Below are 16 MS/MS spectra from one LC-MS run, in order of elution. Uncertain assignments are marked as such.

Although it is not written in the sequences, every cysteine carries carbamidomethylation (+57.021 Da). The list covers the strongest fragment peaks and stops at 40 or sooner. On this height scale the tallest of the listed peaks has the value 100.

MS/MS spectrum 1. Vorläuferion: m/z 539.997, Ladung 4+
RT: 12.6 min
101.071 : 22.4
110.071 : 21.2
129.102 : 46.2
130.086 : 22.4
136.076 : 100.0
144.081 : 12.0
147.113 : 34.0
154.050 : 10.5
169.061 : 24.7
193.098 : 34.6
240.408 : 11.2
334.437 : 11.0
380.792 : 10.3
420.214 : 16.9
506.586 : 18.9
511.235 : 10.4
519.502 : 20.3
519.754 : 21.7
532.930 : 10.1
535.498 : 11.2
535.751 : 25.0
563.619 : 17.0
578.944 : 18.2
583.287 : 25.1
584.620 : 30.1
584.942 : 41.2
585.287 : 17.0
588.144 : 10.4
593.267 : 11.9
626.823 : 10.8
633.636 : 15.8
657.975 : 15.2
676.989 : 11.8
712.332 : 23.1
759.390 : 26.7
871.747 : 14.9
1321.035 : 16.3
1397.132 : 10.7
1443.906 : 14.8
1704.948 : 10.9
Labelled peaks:
147.11  y1 +K
420.21  y4 +GSE
583.29  y5 +Y
712.33  y6 +E
626.82  y11^2
759.39  y13^2 +HQ
506.59  y13^3
584.62  y15^3 +SM[Oxidation]
657.98  y17^3 +GY
676.99  y18^3 +G
130.09  y1-17
169.06  b2-17
593.27  b11-18^2
101.07  a1
535.50  precursor-18^4
535.75  precursor-17^4
110.07  imm. H
136.08  imm. Y
Putative IDs:
1. QGGYSM[Oxidation]HQLQGNKEYGSEK (90%)

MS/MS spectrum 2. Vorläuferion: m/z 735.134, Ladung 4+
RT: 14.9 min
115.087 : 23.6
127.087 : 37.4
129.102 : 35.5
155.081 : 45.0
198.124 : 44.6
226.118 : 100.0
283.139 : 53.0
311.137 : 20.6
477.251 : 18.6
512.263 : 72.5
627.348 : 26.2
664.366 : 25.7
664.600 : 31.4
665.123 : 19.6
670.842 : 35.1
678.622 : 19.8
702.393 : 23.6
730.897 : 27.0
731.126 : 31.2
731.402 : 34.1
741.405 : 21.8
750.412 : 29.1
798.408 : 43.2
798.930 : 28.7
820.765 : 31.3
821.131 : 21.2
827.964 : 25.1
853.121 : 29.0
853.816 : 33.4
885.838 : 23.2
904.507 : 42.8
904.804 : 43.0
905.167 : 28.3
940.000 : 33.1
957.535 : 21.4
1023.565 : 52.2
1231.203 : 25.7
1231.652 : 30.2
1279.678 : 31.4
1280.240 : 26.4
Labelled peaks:
798.41  y9
512.26  y11^2 +PQ
750.41  y16^2
798.93  y17^2 +P
940.00  y20^2 +PQG
820.77  y26^3
853.12  y27^3 +P
226.12  b2 +PQ
283.14  b3 +G
477.25  b5 +PP
670.84  b14^2
129.10  y1-18
741.41  y16-18^2
198.12  a2
127.09  int(GP-28)
155.08  int(GP)
Putative IDs:
1. PQGPPPQGGNKPQGPPPPGKPQGPPAQGGSK via the M+1 peak (90%)

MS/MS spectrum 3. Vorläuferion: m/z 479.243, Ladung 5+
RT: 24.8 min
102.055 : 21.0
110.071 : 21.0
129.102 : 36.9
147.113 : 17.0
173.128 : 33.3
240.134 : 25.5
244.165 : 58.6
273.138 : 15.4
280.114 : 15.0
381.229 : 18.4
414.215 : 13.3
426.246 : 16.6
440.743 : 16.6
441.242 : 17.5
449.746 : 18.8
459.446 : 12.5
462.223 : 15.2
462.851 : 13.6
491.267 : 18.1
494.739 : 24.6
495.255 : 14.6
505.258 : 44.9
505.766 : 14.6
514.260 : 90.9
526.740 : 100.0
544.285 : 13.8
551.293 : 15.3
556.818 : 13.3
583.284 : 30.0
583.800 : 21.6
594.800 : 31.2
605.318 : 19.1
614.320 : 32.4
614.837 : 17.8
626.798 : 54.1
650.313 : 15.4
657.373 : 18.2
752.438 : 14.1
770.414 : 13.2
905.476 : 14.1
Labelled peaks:
147.11  y1 +K
244.17  y2 +P
381.23  y3 +H
526.74  y8^2
583.28  y9^2 +I
626.80  y10^2 +S
614.32  b5
770.41  b6 +R
449.75  b7^2 +Q
514.26  b8^2 +E
129.10  y1-18
494.74  y8-64^2
594.80  y10-64^2
240.13  b2-18
440.74  b7-18^2
505.26  b8-18^2
605.32  b10-18^2
102.06  a1
110.07  imm. H
441.24  b7-18^2 iso1
Putative IDs:
1. EKENIRQEISIM[Oxidation]NCLHHPK (99%)

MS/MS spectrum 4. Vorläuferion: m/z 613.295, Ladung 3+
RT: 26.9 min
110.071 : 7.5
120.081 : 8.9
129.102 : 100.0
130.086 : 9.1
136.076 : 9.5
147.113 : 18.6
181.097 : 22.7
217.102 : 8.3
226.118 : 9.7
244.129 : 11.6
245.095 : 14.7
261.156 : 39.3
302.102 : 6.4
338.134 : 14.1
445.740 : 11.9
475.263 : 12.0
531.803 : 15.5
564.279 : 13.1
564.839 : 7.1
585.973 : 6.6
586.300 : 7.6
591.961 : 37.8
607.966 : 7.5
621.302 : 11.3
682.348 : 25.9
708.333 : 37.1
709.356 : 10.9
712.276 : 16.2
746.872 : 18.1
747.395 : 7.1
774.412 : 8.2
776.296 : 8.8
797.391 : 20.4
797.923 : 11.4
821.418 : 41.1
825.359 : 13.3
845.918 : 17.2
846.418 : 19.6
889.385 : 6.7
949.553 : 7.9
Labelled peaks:
147.11  y1 +K
261.16  y2 +N
621.30  y5 +CTV
708.33  y6 +S
821.42  y7 +L
475.26  y8^2 +K
531.80  y9^2 +L
682.35  y12^2 +GED
746.87  y13^2 +E
797.39  y14^2 +T
845.92  y15^2 +P
564.28  y15^3
245.10  b2 +M[Oxidation]P
129.10  y1-18
130.09  y1-17
244.13  y2-17
181.10  b2-64
712.28  b7-64
825.36  b8-64
217.10  a2
591.96  precursor-64^3
846.42  y15^2 iso1
Putative IDs:
1. M[Oxidation]PTEGEDLKLSCTVNK (99%)

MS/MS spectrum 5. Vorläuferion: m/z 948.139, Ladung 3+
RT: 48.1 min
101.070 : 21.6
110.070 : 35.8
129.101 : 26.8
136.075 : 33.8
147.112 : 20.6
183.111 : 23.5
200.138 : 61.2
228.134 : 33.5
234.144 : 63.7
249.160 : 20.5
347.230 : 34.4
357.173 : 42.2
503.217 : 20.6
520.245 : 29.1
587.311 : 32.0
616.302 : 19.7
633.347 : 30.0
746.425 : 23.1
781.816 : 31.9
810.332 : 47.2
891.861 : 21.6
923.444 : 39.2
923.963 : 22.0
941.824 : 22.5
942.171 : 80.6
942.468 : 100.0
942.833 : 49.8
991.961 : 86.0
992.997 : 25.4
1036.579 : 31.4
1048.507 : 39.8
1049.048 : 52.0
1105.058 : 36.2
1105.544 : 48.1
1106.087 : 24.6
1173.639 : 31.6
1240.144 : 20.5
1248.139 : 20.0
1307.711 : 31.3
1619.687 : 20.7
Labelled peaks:
147.11  y1 +K
234.14  y2 +S
347.23  y3 +I
633.35  y6 +SAQ
587.31  y10^2
923.44  y17^2
991.96  y18^2 +H
1048.51  y19^2 +I
228.13  b2 +QV
357.17  b3 +E
520.25  b4 +Y
1105.06  b19^2
129.10  y1-18
503.22  b4-17
616.30  b5-17
101.07  a1
200.14  a2
941.82  precursor-18^3
110.07  imm. H
136.08  imm. Y
Putative IDs:
1. QVEYLLIHGTADDNVHFQQSAQISK via the M+1 peak (90%)

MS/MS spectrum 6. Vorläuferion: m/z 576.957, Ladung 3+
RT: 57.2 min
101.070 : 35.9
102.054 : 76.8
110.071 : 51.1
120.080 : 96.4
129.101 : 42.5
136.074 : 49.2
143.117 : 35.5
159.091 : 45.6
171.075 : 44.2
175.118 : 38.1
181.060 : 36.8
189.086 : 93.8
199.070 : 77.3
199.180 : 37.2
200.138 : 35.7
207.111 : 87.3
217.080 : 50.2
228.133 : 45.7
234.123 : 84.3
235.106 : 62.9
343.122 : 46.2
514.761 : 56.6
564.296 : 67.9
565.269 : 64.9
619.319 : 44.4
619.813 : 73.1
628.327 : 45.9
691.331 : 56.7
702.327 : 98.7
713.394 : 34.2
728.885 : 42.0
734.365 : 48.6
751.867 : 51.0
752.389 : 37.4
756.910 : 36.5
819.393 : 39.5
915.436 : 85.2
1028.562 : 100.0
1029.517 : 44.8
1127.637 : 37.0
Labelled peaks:
175.12  y1 +R
565.27  y5
702.33  y6 +H
915.44  y8 +NV
514.76  y9^2 +L
564.30  y10^2 +V
628.33  y11^2 +Q
217.08  b2 +[Acetyl]-SS
619.32  y11-18^2
619.81  y11-17^2
199.07  b2-18
343.12  b4-18
102.05  a1
189.09  a2
200.14  int(QV-28)
228.13  int(QV)
101.07  imm. Q
110.07  imm. H
120.08  imm. F
Putative IDs:
1. [Acetyl]-SSSGLQVLNVHFGGER (99%)

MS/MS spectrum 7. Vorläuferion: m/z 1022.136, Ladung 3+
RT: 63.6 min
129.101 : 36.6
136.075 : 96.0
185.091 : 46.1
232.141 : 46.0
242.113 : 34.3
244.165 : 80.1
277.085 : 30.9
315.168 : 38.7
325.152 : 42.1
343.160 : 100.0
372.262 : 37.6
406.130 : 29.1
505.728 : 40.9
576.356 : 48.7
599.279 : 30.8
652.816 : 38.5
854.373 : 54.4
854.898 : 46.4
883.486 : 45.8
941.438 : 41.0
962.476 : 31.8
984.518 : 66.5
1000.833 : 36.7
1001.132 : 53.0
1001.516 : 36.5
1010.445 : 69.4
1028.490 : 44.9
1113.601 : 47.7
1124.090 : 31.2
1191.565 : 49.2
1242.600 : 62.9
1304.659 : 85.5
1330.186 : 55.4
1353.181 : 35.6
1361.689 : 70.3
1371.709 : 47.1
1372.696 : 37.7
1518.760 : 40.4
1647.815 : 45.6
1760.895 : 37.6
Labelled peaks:
244.17  y2 +PK
372.26  y3 +K
576.36  y5 +GF
984.52  y9
1242.60  y11 +EE
185.09  b2 +PS
242.11  b3 +G
343.16  b4 +T
941.44  b10
129.10  y1-18
325.15  b4-18
1010.45  b11-18
315.17  a4
406.13  int(EM[Oxidation]E)
136.08  imm. Y
Putative IDs:
1. PSGTPSDEGISYILEM[Oxidation]EEETSGYGFKPK (90%)

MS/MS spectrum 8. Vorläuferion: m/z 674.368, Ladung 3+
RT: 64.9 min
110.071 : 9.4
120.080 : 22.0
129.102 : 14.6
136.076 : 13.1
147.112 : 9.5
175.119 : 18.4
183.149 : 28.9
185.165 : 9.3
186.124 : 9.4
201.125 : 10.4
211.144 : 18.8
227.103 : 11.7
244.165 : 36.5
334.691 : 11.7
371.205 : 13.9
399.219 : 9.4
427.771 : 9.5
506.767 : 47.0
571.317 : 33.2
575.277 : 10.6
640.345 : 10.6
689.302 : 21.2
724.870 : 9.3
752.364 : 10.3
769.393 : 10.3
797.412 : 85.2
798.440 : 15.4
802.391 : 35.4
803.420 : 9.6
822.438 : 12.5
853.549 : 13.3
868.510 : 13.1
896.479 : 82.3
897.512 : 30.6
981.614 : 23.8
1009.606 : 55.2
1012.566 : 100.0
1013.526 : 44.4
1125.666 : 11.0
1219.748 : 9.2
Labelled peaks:
147.11  y1 +K
244.17  y2 +P
689.30  y6
802.39  y7 +L
506.77  y9^2 +PI
371.21  b3 +RVN[Deamidated]
571.32  b5 +SL
334.69  b6^2 +P
797.41  b7 +E
896.48  b8 +V
129.10  y1-18
120.08  b2-17^2
183.15  int(LP-28)
201.13  int(SL)
211.14  int(LP)
227.10  int(PE)
Putative IDs:
1. RVN[Deamidated]SLPEVLPILNSDEPK (99%)

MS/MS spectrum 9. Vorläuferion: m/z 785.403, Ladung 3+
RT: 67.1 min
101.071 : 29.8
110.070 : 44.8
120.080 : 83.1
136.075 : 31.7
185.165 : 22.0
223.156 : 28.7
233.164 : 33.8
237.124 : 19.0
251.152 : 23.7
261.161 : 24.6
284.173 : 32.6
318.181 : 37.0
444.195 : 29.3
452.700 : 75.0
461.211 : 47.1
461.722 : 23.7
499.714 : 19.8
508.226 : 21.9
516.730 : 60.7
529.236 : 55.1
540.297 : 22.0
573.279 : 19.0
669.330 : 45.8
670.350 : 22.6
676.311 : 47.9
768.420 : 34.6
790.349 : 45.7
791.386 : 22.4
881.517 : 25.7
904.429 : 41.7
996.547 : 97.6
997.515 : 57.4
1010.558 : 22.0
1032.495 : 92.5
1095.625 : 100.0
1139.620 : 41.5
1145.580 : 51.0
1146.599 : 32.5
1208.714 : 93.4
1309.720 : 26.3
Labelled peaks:
284.17  y2 +HK
540.30  y4 +QQ
669.33  y5 +E
251.15  b2 +HI
529.24  b4 +DY
676.31  b5 +F
790.35  b6 +N
452.70  b7^2 +N
516.73  b8^2 +Q
573.28  b9^2 +I
444.20  b7-17^2
508.23  b8-17^2
670.35  b11-18^2
223.16  a2
101.07  imm. Q
110.07  imm. H
120.08  imm. F
136.08  imm. Y
Putative IDs:
1. HIDYFNNQIIVDLVEQQHK via the M+1 peak (90%)

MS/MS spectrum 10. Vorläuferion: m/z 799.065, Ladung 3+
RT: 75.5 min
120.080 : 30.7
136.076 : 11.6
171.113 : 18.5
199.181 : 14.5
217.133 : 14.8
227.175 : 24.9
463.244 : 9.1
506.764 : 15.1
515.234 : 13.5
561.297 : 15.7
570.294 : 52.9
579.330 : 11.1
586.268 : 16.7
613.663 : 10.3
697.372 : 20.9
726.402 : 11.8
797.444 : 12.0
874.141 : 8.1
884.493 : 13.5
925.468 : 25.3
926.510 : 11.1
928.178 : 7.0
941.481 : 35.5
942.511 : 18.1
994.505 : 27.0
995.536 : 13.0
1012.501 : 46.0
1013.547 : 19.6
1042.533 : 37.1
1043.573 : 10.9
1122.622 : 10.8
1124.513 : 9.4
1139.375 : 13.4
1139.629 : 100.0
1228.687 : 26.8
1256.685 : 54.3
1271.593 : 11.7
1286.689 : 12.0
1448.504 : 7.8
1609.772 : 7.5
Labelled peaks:
579.33  y5
726.40  y6 +F
797.44  y7 +A
941.48  y9 +GS
1042.53  y10 +T
570.29  y11^2 +P
697.37  b6
925.47  b8 +LD
463.24  b8^2
1012.50  b9 +S
506.76  b9^2
561.30  y11-18^2
994.51  b9-18
120.08  imm. F
Putative IDs:
1. [Acetyl]-SRPSQVLDSPFPTGSAFGFSLR (90%)

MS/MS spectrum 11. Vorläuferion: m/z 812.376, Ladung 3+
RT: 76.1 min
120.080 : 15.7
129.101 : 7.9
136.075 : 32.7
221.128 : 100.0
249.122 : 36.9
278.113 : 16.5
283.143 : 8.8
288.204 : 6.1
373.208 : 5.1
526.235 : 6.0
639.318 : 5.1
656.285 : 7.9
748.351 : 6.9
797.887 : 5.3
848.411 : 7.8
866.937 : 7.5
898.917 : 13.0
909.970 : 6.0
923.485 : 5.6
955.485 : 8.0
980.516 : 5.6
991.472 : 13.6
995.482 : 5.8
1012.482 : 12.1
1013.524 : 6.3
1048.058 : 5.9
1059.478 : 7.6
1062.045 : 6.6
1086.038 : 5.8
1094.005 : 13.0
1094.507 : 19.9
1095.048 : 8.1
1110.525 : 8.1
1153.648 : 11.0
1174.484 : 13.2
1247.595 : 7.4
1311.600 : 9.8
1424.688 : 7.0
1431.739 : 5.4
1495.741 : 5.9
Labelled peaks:
1174.48  y9
656.29  y10^2 +H
898.92  y15^2
1012.48  y17^2 +NL
1094.01  y18^2 +Y
249.12  b2 +TF
526.24  b4 +YN
639.32  b5 +L
221.13  a2
278.11  int(YN)
373.21  int(TTVA)
120.08  imm. F
136.08  imm. Y
1094.51  y18^2 iso1
Putative IDs:
1. TFYNLTTVALHDWATYSEM[Oxidation]R (90%)

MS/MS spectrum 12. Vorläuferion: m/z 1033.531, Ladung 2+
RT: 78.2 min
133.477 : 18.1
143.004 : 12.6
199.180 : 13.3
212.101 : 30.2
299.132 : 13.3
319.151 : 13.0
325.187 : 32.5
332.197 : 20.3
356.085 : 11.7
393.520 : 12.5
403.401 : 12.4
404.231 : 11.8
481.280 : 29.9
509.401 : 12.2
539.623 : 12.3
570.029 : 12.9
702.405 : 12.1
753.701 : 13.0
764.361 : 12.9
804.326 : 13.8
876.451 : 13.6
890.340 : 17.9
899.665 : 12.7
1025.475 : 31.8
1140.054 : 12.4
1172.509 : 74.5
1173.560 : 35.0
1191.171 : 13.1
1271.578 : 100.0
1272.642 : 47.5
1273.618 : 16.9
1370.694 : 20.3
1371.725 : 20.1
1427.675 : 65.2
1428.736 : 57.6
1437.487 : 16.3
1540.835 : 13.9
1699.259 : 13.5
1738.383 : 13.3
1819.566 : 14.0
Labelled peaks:
404.23  y4
1172.51  y10
1271.58  y11 +V
1427.68  y13 +GV
199.18  a2
325.19  int(PNL)
481.28  int(PNLGV)
Putative IDs:
1. LISPNLGVVFFNACEAASR via the M+1 peak (60%)

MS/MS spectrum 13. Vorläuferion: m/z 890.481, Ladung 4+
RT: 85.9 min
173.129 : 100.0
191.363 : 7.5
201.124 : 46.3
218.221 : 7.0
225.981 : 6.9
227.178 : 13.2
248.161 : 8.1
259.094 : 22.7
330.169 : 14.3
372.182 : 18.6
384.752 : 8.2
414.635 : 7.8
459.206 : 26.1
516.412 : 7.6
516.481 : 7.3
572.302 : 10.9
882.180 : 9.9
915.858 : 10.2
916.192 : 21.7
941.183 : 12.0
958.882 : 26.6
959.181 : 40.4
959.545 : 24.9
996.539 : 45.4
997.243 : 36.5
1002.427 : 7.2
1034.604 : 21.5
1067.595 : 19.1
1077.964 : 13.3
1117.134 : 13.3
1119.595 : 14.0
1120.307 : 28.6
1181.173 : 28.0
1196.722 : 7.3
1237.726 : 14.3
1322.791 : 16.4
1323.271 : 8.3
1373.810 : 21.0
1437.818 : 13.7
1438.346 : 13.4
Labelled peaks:
248.16  y2 +TK
996.54  y27^3
201.12  b2 +TV
330.17  b3 +E
459.21  b4 +E
572.30  b5 +L
173.13  a2
Putative IDs:
1. TVEELLETGLIQVATKEEELNAIRTENSSLTK (60%)

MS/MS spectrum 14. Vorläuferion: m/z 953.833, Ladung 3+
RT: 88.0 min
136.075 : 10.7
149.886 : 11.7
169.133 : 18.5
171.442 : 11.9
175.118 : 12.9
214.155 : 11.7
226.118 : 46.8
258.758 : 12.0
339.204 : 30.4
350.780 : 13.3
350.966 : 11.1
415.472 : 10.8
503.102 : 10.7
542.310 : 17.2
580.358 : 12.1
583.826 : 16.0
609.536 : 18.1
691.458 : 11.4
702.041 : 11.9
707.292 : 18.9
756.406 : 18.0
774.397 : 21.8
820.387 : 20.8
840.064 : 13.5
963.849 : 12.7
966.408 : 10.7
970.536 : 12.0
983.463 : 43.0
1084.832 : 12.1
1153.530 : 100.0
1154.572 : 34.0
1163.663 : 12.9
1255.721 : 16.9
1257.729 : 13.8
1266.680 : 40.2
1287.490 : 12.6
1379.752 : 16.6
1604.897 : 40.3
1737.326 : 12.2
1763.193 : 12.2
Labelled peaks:
175.12  y1 +R
1153.53  y9
966.41  y7-17
214.16  a2
136.08  imm. Y
Putative IDs:
1. QLNLSAM[Oxidation]PVLTAPQLIGLYICEENR (60%)

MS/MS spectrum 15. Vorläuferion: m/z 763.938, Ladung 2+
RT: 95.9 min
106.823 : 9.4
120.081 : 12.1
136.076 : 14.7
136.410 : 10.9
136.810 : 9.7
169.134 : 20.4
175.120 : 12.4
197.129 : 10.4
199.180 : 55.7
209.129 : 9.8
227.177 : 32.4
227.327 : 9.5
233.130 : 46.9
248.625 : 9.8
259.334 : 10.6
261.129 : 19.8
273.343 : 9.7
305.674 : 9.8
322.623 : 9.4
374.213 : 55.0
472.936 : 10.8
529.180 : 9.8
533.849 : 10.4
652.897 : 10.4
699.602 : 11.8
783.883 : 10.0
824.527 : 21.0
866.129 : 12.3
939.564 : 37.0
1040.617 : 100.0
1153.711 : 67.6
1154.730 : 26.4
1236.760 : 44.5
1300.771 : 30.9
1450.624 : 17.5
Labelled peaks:
175.12  y1 +R
227.18  b2 +LI
374.21  b3 +M[Oxidation]
199.18  a2
120.08  imm. F
136.08  imm. Y
Putative IDs:
1. LIM[Oxidation]ITDYLLLFR (90%)

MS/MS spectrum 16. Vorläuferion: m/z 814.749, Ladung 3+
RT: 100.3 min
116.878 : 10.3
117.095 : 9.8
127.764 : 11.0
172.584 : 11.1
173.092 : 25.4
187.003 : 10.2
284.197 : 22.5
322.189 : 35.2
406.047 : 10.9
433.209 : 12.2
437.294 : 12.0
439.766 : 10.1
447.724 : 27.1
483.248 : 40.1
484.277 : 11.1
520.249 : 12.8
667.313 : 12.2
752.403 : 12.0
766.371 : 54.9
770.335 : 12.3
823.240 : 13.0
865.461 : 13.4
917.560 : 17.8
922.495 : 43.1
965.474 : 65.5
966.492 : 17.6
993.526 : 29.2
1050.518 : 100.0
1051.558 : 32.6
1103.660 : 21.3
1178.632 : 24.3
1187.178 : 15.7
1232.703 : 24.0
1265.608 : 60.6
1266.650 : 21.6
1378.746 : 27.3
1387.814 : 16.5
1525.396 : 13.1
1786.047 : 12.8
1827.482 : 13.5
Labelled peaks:
322.19  y2 +FR
766.37  y6
1050.52  y10
1265.61  y12 +SQ
173.09  b2 +TA
433.21  b4 +IM[Oxidation]
520.25  b5 +S
667.31  b6 +F
965.47  b9 +INA
284.20  int(AVL)
Putative IDs:
1. TAIM[Oxidation]SFINAVLSQGAGVESLDFR (90%)

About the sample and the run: The sample was obtained from Homo sapiens. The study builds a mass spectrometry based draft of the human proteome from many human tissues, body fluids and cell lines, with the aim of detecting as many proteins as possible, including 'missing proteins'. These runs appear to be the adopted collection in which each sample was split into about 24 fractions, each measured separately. Protein digestion was performed with trypsin. Fragmentation | HCD.